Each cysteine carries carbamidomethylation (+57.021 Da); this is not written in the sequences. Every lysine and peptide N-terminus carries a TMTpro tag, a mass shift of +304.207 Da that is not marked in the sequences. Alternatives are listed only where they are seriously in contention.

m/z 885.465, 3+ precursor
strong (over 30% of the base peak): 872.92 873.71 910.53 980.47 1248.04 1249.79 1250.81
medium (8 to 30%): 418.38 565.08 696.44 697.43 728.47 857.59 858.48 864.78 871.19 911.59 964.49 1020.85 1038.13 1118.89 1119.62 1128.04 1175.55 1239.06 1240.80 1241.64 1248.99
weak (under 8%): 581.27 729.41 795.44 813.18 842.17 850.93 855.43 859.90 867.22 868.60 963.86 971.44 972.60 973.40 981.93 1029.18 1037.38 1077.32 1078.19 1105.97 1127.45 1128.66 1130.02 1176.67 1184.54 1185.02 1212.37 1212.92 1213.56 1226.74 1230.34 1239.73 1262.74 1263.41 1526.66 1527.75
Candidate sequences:
1. LYDVDGNGCIDRDELLTIIR 0.99
Mods: only the fixed ones
Elemental formula: C108[13C]7H189N29[15N]2O38S
Calculated monoisotopic mass: 2653.3706 Da
Matched intensity: 44%
Bonds covered: 13 of 19
Observed mass: 2653.373 Da
Residues whose order the peaks leave open: G6-D11
Fragment matches:
mz,ion
418.38,b1
565.08,y9++
581.27,b2
696.44,b3
697.43,b3 isotope
728.47,y6
729.41,y6 isotope
795.44,b4
842.17,b12++
857.59,y7
858.48,y7 isotope
872.92,y15++
910.53,b5
911.59,b5 isotope
972.60,y8
980.47,y17++
1020.85,b15++
1077.32,b16++
1118.89,y19++ or b17-H2O++
1128.04,b17++
1175.55,b18-H2O++ or b18-NH3++
1226.74,y10-NH3
1240.80,b19++
1526.66,b11
1527.75,b11 isotope

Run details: The origin of the sample is Mus musculus. Sample conditions: material: retina; mixed conditions: nine mouse strains at 4, 12 and 18 months, both sexes, plus pooled carrier channel. Digestion was done with trypsin. The measurements used Orbitrap Eclipse as the mass spectrometer and CID for fragmentation. MS2 resolution: low (0.5 m/z tolerance).